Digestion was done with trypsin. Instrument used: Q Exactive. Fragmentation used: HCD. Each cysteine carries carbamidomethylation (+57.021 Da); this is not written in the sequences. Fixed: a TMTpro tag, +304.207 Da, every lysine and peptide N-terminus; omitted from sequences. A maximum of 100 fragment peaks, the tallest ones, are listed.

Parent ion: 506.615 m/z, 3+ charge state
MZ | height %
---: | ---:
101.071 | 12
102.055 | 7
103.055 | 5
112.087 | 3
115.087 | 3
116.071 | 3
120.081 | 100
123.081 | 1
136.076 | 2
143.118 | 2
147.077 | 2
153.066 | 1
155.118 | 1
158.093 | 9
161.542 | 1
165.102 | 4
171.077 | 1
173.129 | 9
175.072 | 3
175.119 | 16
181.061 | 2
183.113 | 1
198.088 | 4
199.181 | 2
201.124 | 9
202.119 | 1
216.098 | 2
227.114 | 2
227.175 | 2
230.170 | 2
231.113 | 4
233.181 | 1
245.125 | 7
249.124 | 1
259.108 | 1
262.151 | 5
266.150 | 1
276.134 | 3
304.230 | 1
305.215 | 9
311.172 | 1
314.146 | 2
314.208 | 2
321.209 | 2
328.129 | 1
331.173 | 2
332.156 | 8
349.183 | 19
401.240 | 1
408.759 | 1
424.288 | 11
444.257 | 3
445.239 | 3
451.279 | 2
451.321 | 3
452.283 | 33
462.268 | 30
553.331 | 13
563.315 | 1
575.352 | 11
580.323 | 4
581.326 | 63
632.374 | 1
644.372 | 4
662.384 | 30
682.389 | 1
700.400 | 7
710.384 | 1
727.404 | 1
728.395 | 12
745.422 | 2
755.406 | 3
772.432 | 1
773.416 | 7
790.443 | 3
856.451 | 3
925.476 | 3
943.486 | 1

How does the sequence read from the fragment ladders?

The precursor has m/z 506.615 and charge 3+, which gives a neutral mass of 1516.823 Da.

y-ion ladder, read starting at the C-terminus, from H2O plus a proton (19.018):
y1 175.119: +156.101 = R
y2 262.151: +87.032 = S
y3 349.183: +87.032 = S
y4 462.268: +113.085 = L/I
y5 575.352: +113.084 = L/I
y6 662.384: +87.032 = S
y7 790.443: +128.059 = Q
The gap from the last y ion to the whole peptide (MH+) is 727.39, which corresponds to a gap of unknown composition

b ions in order from the N-terminus, measured from a proton (1.007):
b1 452.283: +451.276 = F with the terminal +304.21
b2 581.326: +129.043 = E
b3 728.395: +147.069 = F
b4 856.451: +128.056 = Q
b5 943.486: +87.035 = S

The spectrum matches FEFQSLLSSR, whose calculated mass is 1516.821 Da. Note that the steps do not separate L from I.

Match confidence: 99%
Assignments: 101.071 (immonium Q), 102.055 (immonium E), 112.087 (immonium R-NH3), 120.081 (immonium F), 147.077 (int SS-CO), 158.093 (y1-NH3), 173.129 (int SL-CO), 175.072 (int SS), 175.119 (y1), 183.113 (int SL-H2O), 198.088 (int QS-H2O), 199.181 (int LL-CO), 201.124 (int SL), 216.098 (int QS), 227.175 (int LL), 245.125 (y2-NH3), 262.151 (y2), 276.134 (int FQ), 305.215 (cleaved tag), 314.208 (int SLL), 331.173 (y3-H2O), 332.156 (y3-NH3), 349.183 (y3), 401.240 (int SLLS), 424.288 (a1), 444.257 (y4-H2O), 445.239 (y4-NH3), 452.283 (b1), 462.268 (y4), 553.331 (a2), 563.315 (b2-H2O), 575.352 (y5), 581.326 (b2), 644.372 (y6-H2O), 662.384 (y6), 700.400 (a3), 710.384 (b3-H2O), 728.395 (b3), 772.432 (y7-H2O), 773.416 (y7-NH3), 790.443 (y7), 856.451 (b4), 925.476 (b5-H2O), 943.486 (b5)